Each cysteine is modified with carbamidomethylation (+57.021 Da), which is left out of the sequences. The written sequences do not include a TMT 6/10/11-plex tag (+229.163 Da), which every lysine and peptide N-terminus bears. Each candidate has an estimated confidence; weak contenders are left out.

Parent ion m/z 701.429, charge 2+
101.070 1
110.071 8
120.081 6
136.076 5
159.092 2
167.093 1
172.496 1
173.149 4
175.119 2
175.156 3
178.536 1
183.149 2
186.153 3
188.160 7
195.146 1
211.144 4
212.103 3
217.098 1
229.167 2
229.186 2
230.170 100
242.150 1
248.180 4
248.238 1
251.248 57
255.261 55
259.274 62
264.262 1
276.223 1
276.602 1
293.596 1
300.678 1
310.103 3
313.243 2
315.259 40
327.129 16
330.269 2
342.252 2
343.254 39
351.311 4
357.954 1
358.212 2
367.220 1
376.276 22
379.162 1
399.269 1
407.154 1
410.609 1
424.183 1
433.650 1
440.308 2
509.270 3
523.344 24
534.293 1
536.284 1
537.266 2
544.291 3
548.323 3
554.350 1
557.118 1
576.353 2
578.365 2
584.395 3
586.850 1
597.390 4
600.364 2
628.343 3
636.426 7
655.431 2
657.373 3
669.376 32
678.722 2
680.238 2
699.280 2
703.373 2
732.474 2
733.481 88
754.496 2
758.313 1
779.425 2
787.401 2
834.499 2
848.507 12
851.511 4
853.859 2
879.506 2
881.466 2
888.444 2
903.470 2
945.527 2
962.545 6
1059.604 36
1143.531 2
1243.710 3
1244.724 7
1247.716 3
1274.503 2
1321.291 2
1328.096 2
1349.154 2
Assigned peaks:
y1 376.276
y2 523.344
y3 636.426
y4 733.481
y5 848.507
y6 962.545
y7 1059.604
b1 343.254
b2 440.308
b3 554.350
b4 669.376
b6 879.506
y6-NH3 945.527
a1 315.259
int PL-CO 183.149
int PL 211.144
int PN 212.103
int PND 327.129
int PLF 358.212
int PNDP 424.183
int PNDPL 537.266
Imm-F 120.081
whole tag 230.170
Peptide: LPNDPLFK
Confidence: 99%
Competing matches: none
PTMs: only the fixed ones
Molecular formula: C61[13C]8H110N12[15N]2O16
Calculated monoisotopic mass: 1400.8433 Da
Matched intensity: 57%
From protein: Citrate synthase (MGAL_10B048303, A0A8B6C153)
Residues: 372-379
Taxon: Mytilus galloprovincialis
Precursor neutral mass: 1400.843 Da

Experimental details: The sample was sourced from Mytilus galloprovincialis. Conditions of this sample: run type: fraction series; material: gills; mixed conditions: control, solvent control (acetone) and TDCPP 10 µg/L at 7 and 28 days; extract: high pH reversed-phase peptide fraction; fraction: fraction 6. Proteins were subjected to digestion with trypsin. What were the spectra measured on? LTQ Orbitrap Elite.